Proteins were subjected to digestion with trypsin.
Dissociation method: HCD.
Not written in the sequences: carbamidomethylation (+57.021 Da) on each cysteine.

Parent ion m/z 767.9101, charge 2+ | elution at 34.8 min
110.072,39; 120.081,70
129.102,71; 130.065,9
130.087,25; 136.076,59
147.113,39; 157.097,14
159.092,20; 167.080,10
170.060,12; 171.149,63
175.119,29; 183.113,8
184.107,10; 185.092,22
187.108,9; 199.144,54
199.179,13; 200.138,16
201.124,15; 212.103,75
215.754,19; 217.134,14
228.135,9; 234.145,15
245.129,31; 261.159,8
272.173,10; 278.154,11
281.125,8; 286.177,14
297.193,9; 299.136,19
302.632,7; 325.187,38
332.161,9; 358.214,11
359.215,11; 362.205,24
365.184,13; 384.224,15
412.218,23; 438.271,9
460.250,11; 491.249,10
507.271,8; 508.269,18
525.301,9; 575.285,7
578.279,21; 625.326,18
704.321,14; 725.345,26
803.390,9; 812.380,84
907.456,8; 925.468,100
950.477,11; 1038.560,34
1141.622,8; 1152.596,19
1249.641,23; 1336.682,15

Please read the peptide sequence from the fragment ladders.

The precursor, m/z 767.9101 with charge state 2+, has neutral mass 1533.806 Da.

Here is the y series, read from the C-terminus and starting from water plus a proton (19.018):
y1 147.113: +128.095 = K
y2 234.145: +87.032 = S
y ion 362.205: +128.060 = a gap consistent with Q, or A + G
y ion 491.249: +129.044 = E
y ion 578.279: +87.030 = S
y ion 725.345: +147.066 = F
y ion 812.380: +87.035 = S
y ion 925.468: +113.088 = L/I
y ion 1038.560: +113.092 = L/I
y ion 1152.596: +114.036 = N
y ion 1249.641: +97.045 = P
y ion 1336.682: +87.041 = S
Step from the final y ion to the whole peptide (MH+): 198.13 = maybe V + V

b series from the N-terminal end, starting value H+ (1.007):
b2 199.144: +198.137 = maybe V + V
b3 286.177: +87.033 = S

Together the steps give <gap 198.137>SPNLLSFSE<gap 128.060>SK, with each open stretch written as its mass. Leu and Ile weigh the same, so both are written L.

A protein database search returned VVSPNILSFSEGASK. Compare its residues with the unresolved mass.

VV weighs 198.137, for the gap of 198.137.
GA weighs 128.059, for the gap of 128.060.
The peptide's calculated mass is 1533.804 Da.

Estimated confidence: near certain
Peak labels: 147.113 (y1 +K); 234.145 (y2 +S); 362.205 (y4 +GA); 491.249 (y5 +E); 578.279 (y6 +S); 725.345 (y7 +F); 812.380 (y8 +S); 925.468 (y9 +L); 1038.560 (y10 +I); 1152.596 (y11 +N); 1249.641 (y12 +P); 625.326 (y12(2+)); 1336.682 (y13 +S); 199.144 (b2 +VV); 286.177 (b3 +S); 129.102 (y1-H2O); 130.087 (y1-NH3); 907.456 (y9-H2O); 171.149 (a2); 157.097 (internal SP-CO); 167.080 (internal SP-H2O); 183.113 (internal LS-H2O); 184.107 (internal PN-CO); 185.092 (internal SP); 187.108 (internal VS); 200.138 (internal NI-CO); 201.124 (internal LS); 212.103 (internal PN); 228.135 (internal NI); 281.125 (internal SPN-H2O); 299.136 (internal SPN); 325.187 (internal PNI); 412.218 (internal SPNI); 438.271 (internal PNIL); 525.301 (internal PNILS); 120.081 (F immonium)